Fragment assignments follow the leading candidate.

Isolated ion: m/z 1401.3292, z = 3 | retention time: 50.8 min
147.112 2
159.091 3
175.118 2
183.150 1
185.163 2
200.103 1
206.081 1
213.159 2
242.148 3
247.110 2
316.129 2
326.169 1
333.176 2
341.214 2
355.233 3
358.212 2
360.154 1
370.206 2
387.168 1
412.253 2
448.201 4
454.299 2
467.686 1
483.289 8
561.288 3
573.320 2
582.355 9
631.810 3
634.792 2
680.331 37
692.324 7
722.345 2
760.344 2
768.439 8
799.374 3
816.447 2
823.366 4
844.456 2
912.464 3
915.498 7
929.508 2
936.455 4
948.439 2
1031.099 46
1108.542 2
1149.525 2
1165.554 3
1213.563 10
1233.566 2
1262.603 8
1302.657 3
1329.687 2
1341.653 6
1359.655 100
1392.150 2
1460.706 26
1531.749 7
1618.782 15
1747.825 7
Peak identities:
m/z 1359.655: y13
m/z 680.331: y13++
m/z 1460.706: y14
m/z 1618.782: y16
m/z 582.355: b6
m/z 768.439: b7
m/z 483.289: b5
m/z 1262.603: y12
m/z 1747.825: y17
m/z 1531.749: y15
m/z 915.498: b8
m/z 692.324: y6
m/z 1341.653: y13-H2O
m/z 448.201: y4
m/z 823.366: y7
m/z 936.455: y8
m/z 159.091: immonium W
m/z 1165.554: y11
m/z 631.810: y12++
m/z 242.148: int(AAV)
m/z 561.288: y5
m/z 147.112: y1
m/z 1108.542: y10
m/z 333.176: y3
m/z 316.129: int(WE)
m/z 722.345: y14-NH3++
m/z 213.159: b2
m/z 185.163: a2
m/z 412.253: b4
m/z 341.214: b3
m/z 370.206: int(VQAA)
m/z 200.103: int(QA)
Top candidate: LVQAAVWFLGENANYAASEYAWESATPPGTALMMLDADK 0.99
Elemental formula: C190H281N45O59S2
Theoretical neutral mass: 4200.9813 Da
Explained intensity: 74%
Cleavages seen: 22 of 38
Neutral mass: 4200.966 Da

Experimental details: This sample is of Arabidopsis thaliana origin. Experimental condition: strain: PSB-D; material: cell suspension culture. Proteins were subjected to digestion with trypsin. Instrument of acquisition: Q Exactive.